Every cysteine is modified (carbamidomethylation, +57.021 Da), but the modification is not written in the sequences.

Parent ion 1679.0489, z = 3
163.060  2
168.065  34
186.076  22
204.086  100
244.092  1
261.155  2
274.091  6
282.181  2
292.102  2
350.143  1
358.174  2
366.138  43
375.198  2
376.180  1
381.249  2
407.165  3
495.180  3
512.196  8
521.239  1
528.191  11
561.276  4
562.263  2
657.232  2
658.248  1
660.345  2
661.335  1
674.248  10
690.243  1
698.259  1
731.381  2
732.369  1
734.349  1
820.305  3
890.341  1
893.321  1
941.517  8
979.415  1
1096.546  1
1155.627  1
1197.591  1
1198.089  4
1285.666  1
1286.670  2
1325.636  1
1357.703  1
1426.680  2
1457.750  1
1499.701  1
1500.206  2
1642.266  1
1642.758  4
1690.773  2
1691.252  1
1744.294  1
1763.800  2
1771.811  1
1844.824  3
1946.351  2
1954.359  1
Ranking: no reliable match
Measured neutral mass: 5034.125 Da

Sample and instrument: Tissue samples come in paired C and N pieces from nine donors (G2–G10), possibly cancer and adjacent normal tissue. Plasma and RB samples were processed in triplicate with additional pretreatment variants (SMSC, RPR). The protease used was trypsin. Dissociation method: HCD.